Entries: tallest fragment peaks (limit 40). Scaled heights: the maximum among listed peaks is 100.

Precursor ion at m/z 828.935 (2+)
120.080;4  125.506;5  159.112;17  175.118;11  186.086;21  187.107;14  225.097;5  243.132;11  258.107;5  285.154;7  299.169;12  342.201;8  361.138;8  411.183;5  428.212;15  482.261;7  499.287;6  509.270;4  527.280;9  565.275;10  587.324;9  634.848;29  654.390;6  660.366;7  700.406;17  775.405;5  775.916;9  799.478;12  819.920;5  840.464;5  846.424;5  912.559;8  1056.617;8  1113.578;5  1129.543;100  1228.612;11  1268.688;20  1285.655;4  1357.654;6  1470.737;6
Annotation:
175.118 → y1 +R
587.324 → y5
700.406 → y6 +L
799.478 → y7 +V
912.559 → y8 +L
1056.617 → y10 +GS
1268.688 → y12 +PD
634.848 → y12²⁺
1470.737 → y14 +SD
187.107 → b2 +SV
159.112 → a2
819.920 → prec-H2O²⁺
299.169 → int QAV
Sequence: SVSDPDGSLVLNQAVR
Assignment confidence: 0.90
Elemental formula: C69H117N21O26 | Bonds covered: 8 of 15 | Neutral mass: 1655.855 Da | Order taken from the database: S1-V2, S3-D4, P5-D6, G7-S8, N12-V15

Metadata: Proteins were subjected to digestion with trypsin. MS instrument: Q Exactive | fragmentation: HCD.